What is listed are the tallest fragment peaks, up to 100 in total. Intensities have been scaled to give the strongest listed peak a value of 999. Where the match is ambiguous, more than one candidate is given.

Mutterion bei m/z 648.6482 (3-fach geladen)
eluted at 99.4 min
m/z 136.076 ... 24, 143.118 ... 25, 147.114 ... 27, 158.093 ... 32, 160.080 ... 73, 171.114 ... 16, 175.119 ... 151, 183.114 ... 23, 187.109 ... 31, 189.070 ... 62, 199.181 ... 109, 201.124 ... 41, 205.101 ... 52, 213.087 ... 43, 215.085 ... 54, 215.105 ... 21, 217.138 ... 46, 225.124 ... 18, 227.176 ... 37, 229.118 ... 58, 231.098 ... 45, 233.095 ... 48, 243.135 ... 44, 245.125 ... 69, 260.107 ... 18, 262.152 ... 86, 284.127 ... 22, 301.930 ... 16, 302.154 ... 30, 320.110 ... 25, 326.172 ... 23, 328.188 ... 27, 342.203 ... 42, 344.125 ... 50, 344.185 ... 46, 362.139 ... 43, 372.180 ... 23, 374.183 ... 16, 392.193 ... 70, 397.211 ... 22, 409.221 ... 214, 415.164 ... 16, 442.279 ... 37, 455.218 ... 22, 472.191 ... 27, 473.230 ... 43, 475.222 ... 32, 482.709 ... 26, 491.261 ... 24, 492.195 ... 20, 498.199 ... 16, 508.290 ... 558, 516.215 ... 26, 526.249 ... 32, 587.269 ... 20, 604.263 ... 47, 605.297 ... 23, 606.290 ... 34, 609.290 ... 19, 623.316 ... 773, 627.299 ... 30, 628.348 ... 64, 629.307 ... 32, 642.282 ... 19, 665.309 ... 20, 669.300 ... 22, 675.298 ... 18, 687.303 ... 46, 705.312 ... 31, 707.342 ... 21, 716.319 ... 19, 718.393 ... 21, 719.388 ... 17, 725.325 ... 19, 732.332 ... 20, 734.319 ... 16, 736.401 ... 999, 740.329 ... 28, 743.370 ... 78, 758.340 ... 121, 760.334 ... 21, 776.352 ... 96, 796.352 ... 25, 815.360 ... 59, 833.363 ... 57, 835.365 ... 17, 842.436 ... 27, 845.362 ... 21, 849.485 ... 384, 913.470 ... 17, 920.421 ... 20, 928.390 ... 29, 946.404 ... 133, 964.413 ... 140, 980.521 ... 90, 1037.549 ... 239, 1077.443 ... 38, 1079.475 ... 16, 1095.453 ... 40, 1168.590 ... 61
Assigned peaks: 175.119 -> y1; 262.152 -> y2; 409.221 -> y3; 508.290 -> y4; 623.316 -> y5; 736.401 -> y6; 849.485 -> y7; 980.521 -> y8; 1037.549 -> y9; 1168.590 -> y10; 233.095 -> b2; 362.139 -> b3; 475.222 -> b4; 604.263 -> b5; 705.312 -> b6; 776.352 -> b7; 964.413 -> b9; 1095.453 -> b10; 158.093 -> y1-NH3; 245.125 -> y2-NH3; 392.193 -> y3-NH3; 491.261 -> y4-NH3; 606.290 -> y5-NH3; 718.393 -> y6-H2O; 215.085 -> b2-H2O; 344.125 -> b3-H2O; 687.303 -> b6-H2O; 758.340 -> b7-H2O; 946.404 -> b9-H2O; 1077.443 -> b10-H2O; 205.101 -> a2; 187.109 -> internal-DV-CO; 189.070 -> internal-MG; 199.181 -> internal-II-CO; 201.124 -> internal-ID-CO; 213.087 -> internal-TE-H2O; 215.105 -> internal-DV; 225.124 -> internal-EL-H2O; 227.176 -> internal-II; 229.118 -> internal-ID; 231.098 -> internal-TE; 243.135 -> internal-EL; 260.107 -> internal-AMG; 302.154 -> internal-GMI; 320.110 -> internal-MGM; 326.172 -> internal-TEL-H2O; 328.188 -> internal-IDV; 342.203 -> internal-IID; 344.185 -> internal-TEL; 372.180 -> internal-ELE
Best candidate: MTELETAMGMIIDVFSR
Confidence: 99%
PTMs: none
Theoretical neutral mass: 1942.9202 Da
Error: +1.3 ppm
Matched intensity: 80%
Protein: Protein S100-P (S100P, P25815)
Observed mass: 1942.923 Da
Order not shown by the fragments: M1-T2

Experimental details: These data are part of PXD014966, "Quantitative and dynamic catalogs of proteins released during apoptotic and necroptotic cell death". The material is from Homo sapiens. The digestion used trypsin. Fragmentation technique: HCD.